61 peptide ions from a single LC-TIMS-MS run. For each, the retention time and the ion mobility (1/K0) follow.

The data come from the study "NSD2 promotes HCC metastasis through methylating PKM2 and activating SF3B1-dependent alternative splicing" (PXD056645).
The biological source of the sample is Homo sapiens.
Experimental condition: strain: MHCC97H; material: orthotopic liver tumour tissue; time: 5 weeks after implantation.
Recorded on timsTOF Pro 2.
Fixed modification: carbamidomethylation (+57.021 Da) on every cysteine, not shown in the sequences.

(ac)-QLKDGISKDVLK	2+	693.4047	37.3	0.985
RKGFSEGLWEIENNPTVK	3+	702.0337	35.7	0.872
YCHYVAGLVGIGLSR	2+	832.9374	41.4	1.084
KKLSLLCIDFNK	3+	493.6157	38.7	0.764
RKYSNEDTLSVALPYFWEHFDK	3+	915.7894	51.6	1.134
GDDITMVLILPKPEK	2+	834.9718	49.3	1.135
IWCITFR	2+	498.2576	45.3	0.823
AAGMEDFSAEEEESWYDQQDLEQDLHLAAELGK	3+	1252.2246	58.5	1.169
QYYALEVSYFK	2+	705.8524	45.4	1.002
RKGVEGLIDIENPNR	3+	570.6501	29.6	0.897
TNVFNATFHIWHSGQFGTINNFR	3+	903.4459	50.2	1.049
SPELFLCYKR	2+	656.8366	34.6	0.955
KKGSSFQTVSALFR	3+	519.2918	32.2	0.787
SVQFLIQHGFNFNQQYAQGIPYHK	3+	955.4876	48.2	1.077
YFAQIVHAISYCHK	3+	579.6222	35.1	0.886
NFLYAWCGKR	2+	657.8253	35.6	0.962
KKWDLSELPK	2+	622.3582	28.9	0.951
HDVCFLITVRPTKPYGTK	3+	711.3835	32.8	0.894
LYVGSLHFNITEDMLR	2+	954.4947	52.1	1.209
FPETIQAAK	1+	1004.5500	24.5	1.322
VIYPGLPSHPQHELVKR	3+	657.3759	24.7	0.874
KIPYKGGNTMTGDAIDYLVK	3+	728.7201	36.5	0.902
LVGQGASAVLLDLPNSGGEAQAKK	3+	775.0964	41.4	0.969
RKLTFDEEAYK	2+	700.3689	18.2	0.983
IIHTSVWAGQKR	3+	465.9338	16.5	0.802
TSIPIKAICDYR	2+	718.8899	37.4	1.019
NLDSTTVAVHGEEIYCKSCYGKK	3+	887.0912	25.4	1.087
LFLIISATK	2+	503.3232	48.5	0.851
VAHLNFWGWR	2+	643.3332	44.8	0.923
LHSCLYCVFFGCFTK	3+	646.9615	52.4	0.853
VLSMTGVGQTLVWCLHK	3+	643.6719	50.7	0.912
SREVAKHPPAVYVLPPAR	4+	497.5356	22.8	0.851
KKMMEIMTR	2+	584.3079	15.0	0.911
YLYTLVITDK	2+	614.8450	44.3	0.922
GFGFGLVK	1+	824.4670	41.4	1.312
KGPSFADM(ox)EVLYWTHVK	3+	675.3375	42.6	0.919
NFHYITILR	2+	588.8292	37.1	0.919
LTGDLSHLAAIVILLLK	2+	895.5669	59.1	1.219
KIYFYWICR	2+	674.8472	46.6	0.945
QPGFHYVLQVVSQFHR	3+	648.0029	48.9	0.898
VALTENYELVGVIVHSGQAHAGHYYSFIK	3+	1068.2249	50.0	1.275
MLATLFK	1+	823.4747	38.5	1.319
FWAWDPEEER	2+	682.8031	45.1	0.952
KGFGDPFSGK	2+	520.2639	23.5	0.856
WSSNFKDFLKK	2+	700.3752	34.2	0.999
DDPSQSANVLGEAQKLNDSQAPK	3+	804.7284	32.1	0.953
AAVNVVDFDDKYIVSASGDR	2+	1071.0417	41.2	1.244
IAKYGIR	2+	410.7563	15.2	0.784
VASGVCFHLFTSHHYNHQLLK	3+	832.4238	30.7	1.019
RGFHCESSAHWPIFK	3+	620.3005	27.9	0.872
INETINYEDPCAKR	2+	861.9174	20.6	1.072
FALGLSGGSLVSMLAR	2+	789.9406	58.5	1.051
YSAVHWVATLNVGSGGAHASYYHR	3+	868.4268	34.5	1.037
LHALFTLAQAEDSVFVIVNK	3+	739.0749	58.1	0.925
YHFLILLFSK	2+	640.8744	54.9	0.954
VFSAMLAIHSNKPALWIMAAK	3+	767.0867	50.7	0.985
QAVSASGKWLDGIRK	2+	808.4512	26.4	1.101
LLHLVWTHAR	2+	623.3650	29.8	0.969
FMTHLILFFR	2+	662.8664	53.5	0.976
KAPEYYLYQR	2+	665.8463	23.3	0.981
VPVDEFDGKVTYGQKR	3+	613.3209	23.6	0.884